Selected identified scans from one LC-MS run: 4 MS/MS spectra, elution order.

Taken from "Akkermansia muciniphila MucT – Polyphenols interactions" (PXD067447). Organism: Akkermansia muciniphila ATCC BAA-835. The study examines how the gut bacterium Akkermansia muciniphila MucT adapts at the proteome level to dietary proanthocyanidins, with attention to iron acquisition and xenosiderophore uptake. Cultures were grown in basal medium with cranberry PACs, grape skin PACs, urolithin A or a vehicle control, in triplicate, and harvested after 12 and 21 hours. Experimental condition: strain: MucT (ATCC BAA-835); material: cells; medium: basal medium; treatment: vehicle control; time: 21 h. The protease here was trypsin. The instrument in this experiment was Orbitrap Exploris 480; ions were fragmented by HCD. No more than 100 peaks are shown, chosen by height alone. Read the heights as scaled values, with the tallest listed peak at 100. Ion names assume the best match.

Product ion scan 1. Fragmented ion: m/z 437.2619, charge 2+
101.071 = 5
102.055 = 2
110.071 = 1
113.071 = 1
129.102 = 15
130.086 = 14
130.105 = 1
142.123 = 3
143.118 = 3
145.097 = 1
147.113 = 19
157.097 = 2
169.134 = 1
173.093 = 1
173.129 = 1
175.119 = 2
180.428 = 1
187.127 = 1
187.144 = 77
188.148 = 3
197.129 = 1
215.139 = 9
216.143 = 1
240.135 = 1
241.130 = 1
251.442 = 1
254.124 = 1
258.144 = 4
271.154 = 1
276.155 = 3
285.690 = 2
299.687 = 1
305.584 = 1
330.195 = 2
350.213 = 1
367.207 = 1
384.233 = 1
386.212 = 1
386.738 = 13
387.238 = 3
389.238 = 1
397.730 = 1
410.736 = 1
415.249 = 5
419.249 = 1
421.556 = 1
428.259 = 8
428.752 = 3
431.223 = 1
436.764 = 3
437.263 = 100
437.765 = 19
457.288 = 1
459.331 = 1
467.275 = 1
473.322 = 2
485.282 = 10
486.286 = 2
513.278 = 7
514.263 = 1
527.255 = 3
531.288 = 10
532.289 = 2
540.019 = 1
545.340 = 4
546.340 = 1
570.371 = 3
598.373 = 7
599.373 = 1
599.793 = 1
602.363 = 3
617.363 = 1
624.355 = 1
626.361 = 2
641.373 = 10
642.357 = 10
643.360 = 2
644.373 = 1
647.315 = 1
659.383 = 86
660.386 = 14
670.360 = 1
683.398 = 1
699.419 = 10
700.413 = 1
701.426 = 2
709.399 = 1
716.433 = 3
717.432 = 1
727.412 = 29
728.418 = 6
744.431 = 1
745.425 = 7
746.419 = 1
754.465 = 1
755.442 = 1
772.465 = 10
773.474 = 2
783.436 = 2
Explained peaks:
m/z 437.263: prec^2
m/z 659.383: y_5
m/z 187.144: a_2
m/z 727.412: b_6
m/z 437.765: prec^2 13C
m/z 147.113: y_1
m/z 129.102: y_1-H2O
m/z 660.386: y_5 13C
m/z 130.086: y_1-NH3
m/z 386.738: y_6^2
m/z 772.465: y_6
m/z 641.373: y_5-H2O
m/z 642.357: y_5-NH3
m/z 485.282: b_4
m/z 699.419: a_6
m/z 215.139: b_2
m/z 428.259: prec-H2O^2
m/z 513.278: internal-NRLE
m/z 728.418: b_6 13C
m/z 258.144: y_2-H2O
m/z 545.340: y_4
m/z 428.752: prec-NH3^2
m/z 276.155: y_2
m/z 188.148: a_2 13C
m/z 387.238: y_6^2 13C
m/z 773.474: y_6 13C
m/z 102.055: imm. E
m/z 330.195: y_5^2
m/z 643.360: y_5-NH3 13C
m/z 486.286: b_4 13C
m/z 755.442: y_6-NH3
m/z 130.105: y_1-H2O 13C
m/z 389.238: y_3
m/z 457.288: a_4
m/z 197.129: b_2-H2O
m/z 467.275: b_4-H2O
m/z 709.399: b_6-H2O
m/z 299.687: b_5^2
m/z 546.340: y_4 13C
m/z 384.233: internal-INR
m/z 216.143: b_2 13C
Proposed peptides:
1) TINRLEK (confidence 99%)
Monoisotopic mass: 872.5080 Da
Error: +1.5 ppm
Cleavages seen: 6 of 6

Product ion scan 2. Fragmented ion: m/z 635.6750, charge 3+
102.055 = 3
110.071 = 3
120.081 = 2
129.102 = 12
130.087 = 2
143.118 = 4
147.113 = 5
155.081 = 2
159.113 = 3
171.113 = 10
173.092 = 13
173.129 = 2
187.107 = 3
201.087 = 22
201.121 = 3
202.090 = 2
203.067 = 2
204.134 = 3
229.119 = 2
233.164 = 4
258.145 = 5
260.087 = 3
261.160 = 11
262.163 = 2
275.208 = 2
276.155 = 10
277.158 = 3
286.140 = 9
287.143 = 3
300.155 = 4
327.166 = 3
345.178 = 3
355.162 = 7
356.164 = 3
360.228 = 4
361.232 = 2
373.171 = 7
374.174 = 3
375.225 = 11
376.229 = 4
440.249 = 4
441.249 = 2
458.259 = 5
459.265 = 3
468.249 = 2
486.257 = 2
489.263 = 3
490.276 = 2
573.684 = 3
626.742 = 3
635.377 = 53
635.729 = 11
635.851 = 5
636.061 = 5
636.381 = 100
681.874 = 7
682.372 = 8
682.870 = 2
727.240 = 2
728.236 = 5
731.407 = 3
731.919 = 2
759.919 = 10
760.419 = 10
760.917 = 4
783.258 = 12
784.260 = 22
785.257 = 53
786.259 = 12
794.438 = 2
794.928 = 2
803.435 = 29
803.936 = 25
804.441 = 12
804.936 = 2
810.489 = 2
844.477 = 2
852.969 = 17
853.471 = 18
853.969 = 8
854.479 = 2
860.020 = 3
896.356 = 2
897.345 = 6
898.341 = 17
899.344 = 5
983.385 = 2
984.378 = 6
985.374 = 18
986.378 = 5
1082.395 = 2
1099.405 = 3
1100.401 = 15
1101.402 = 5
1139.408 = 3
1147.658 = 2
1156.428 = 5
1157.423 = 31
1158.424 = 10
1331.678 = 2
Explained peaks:
m/z 803.435: y_16^2
m/z 803.936: y_16^2 13C
m/z 201.087: b_2
m/z 853.471: y_17^2 13C
m/z 852.969: y_17^2
m/z 173.092: a_2
m/z 129.102: y_1-H2O
m/z 804.441: y_16^2 13C2
m/z 759.919: y_15^2
m/z 760.419: y_15^2 13C
m/z 682.372: y_13^2 13C
m/z 853.969: y_17^2 13C2
m/z 373.171: internal-EVSG
m/z 681.874: y_13^2
m/z 147.113: y_1
m/z 760.917: y_15^2 13C2
m/z 300.155: b_3
m/z 374.174: internal-EVSG 13C
m/z 731.407: y_14^2
m/z 102.055: imm. E
m/z 794.928: y_16-NH3^2
m/z 804.936: y_16^2 13C3
m/z 1147.658: y_11
m/z 682.870: y_13^2 13C2
m/z 275.208: y_2
m/z 794.438: y_16-H2O^2
m/z 202.090: b_2 13C
m/z 130.087: y_1-NH3
m/z 854.479: y_17^2 13C3
Proposed peptides:
1) AEVSGVSQGASKGEMVLKK (confidence 99%)
Monoisotopic mass: 1904.0037 Da
Error: -0.3 ppm
Cleavages seen: 8 of 18

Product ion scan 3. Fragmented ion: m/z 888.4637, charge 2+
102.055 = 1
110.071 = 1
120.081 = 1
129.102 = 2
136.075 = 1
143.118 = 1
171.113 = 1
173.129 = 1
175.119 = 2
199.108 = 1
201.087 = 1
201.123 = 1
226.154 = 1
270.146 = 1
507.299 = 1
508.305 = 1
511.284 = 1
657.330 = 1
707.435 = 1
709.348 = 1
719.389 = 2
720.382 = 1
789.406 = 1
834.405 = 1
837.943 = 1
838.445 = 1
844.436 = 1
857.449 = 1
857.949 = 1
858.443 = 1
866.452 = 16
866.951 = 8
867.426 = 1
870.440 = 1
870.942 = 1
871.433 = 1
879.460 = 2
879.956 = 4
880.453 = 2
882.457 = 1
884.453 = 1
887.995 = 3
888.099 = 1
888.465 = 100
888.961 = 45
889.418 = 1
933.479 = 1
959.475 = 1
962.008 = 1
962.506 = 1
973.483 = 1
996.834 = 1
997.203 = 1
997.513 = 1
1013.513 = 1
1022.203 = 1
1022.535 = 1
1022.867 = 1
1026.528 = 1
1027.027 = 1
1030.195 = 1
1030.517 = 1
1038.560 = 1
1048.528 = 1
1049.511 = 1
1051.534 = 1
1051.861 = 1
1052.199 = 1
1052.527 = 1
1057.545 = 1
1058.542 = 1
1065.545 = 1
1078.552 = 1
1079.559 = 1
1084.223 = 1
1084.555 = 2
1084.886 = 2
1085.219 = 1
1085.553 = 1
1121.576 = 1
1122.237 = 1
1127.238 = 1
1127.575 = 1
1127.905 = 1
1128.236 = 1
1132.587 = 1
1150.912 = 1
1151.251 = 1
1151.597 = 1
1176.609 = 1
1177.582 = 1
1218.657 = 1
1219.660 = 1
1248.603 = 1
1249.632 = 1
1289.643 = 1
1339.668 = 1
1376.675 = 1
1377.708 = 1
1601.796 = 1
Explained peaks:
m/z 888.465: prec^2
m/z 888.961: prec^2 13C
m/z 879.956: prec-NH3^2
m/z 879.460: prec-H2O^2
m/z 175.119: y_1
m/z 719.389: y_6
m/z 880.453: prec-NH3^2 13C
m/z 1057.545: b_10
m/z 1177.582: y_10-NH3
m/z 1248.603: y_11-NH3
m/z 171.113: a_2
m/z 1030.517: y_9-NH3
m/z 120.081: imm. F
m/z 837.943: y_15^2
m/z 270.146: b_3
m/z 1376.675: y_12-NH3
m/z 789.406: y_14^2
m/z 1601.796: b_15
m/z 838.445: y_15^2 13C
m/z 834.405: y_7
m/z 1176.609: y_10-H2O
m/z 973.483: y_8-NH3
m/z 199.108: b_2
m/z 1058.542: b_10 13C
m/z 709.348: b_13^2
m/z 1289.643: b_12
m/z 511.284: b_5
Proposed peptides:
1) TPALQAFGRDMTQLAR (confidence 99%)
Monoisotopic mass: 1774.9148 Da
Error: -1.1 ppm
Cleavages seen: 9 of 15

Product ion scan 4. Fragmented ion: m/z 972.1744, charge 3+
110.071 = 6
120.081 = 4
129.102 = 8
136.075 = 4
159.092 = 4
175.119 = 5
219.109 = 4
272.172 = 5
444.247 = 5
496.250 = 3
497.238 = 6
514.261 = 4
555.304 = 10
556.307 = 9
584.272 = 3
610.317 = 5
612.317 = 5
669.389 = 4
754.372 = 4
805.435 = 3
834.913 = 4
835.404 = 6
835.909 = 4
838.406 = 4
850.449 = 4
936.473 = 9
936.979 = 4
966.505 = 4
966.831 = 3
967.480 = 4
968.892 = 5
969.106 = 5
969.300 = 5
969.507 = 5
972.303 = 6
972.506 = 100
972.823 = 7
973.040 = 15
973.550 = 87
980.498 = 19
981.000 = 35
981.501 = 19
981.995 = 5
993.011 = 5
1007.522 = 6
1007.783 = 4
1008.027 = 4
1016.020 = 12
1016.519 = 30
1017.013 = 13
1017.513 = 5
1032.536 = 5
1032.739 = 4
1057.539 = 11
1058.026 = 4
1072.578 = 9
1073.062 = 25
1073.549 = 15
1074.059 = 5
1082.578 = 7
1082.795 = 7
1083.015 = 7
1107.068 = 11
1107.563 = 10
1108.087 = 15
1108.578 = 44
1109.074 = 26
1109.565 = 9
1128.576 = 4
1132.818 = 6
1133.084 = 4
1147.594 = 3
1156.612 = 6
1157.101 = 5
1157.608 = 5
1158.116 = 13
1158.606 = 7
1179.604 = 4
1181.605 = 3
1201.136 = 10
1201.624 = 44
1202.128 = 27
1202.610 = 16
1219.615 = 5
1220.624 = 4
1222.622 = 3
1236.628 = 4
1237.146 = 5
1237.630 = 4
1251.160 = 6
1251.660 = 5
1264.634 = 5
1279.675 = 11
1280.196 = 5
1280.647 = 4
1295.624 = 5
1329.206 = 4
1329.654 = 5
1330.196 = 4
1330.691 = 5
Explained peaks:
m/z 981.000: y_19^2 13C
m/z 980.498: y_19^2
m/z 981.501: y_19^2 13C2
m/z 1073.549: b_23-H2O^2
m/z 1108.087: y_22^2
m/z 1016.020: y_20^2
m/z 1201.136: y_24^2
m/z 1072.578: y_21^2
m/z 1082.578: b_23^2
m/z 497.238: b_6-NH3
m/z 1007.522: y_20-NH3^2
m/z 1074.059: b_23-H2O^2 13C
m/z 175.119: y_1
m/z 981.995: y_19^2 13C3
m/z 966.505: prec-NH3^3
m/z 1008.027: y_20-NH3^2 13C
m/z 838.406: y_8
m/z 754.372: b_9-NH3
m/z 120.081: imm. F
m/z 514.261: b_6
m/z 966.831: prec-NH3^3 13C
m/z 1222.622: y_11
m/z 496.250: b_6-H2O
m/z 584.272: b_7-NH3
Proposed peptides:
1) AANTGVSVALAPNGAVIADLRDSSGSPFTR (confidence 90%)
Monoisotopic mass: 2913.4944 Da
Error: +2.4 ppm
Cleavages seen: 9 of 29